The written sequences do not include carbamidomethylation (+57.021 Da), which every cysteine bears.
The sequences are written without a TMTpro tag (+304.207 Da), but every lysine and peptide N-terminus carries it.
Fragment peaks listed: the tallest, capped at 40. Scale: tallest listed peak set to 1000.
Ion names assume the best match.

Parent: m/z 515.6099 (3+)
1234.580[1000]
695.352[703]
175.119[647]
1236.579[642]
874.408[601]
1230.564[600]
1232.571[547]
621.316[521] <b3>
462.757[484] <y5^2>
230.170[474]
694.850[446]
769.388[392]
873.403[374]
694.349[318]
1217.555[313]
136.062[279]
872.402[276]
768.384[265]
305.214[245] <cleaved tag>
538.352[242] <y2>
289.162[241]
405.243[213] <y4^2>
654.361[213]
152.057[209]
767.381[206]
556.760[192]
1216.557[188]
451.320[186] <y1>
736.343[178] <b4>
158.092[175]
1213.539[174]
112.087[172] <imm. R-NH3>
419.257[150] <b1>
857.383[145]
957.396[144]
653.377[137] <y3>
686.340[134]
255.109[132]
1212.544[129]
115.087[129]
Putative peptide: NSDDRDSK
Est. probability: 99%
Modified residues: only the fixed ones | Calculated monoisotopic mass: 1543.8087 Da | Intensity explained: 20% | Backbone bonds with an ion: 6 of 7 | Order not fixed by the main ion series: S2-D3

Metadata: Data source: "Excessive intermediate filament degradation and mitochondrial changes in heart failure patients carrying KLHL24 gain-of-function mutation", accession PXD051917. Biological source: Homo sapiens. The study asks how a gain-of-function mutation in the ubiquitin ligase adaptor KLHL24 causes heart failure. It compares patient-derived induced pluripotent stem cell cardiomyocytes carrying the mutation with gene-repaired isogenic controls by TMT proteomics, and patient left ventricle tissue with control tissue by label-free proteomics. Peptides were produced with trypsin as the protease. Instrument: Orbitrap Exploris 480 (fragmentation by HCD).